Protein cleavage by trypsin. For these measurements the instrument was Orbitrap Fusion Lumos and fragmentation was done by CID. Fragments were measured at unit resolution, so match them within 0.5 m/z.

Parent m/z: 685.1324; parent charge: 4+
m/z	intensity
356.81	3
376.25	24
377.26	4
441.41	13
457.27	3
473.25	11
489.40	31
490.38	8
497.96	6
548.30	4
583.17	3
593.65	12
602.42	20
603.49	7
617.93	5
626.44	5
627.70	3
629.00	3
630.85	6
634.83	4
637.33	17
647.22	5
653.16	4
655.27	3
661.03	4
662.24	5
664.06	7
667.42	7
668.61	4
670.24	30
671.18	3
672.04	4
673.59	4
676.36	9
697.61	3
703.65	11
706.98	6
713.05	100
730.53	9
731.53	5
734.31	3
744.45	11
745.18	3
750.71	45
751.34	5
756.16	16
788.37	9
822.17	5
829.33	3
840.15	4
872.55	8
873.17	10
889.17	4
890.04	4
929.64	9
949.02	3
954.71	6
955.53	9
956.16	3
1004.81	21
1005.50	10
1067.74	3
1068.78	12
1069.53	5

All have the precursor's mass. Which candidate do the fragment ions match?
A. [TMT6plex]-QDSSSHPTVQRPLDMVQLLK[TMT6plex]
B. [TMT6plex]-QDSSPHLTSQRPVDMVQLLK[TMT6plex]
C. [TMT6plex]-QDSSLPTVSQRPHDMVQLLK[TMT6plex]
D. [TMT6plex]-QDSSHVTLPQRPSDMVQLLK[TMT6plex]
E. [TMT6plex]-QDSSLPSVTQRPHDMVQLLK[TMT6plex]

B, that is, [TMT6plex]-QDSSPHLTSQRPVDMVQLLK[TMT6plex].

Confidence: 0.99
Identified fragments: y1 = 376.25 | y1 13C = 377.26 | b6(2+) = 441.41 | b2 = 473.25 | y2 = 489.40 | y2 13C = 490.38 | b14(3+) = 593.65 | y3 = 602.42 | y3 13C = 603.49 | b15(3+) = 637.33 | b16(3+) = 670.24 | b17(3+) = 713.05 | y4 = 730.53 | y4 13C = 731.53 | b5 = 744.45 | b18(3+) = 750.71 | y18(3+) = 756.16 | b19(3+) or y19-18(3+) = 788.37 | y12(2+) = 822.17 | y13(2+) = 872.55 | b16(2+) = 1004.81 | b17(2+) = 1068.78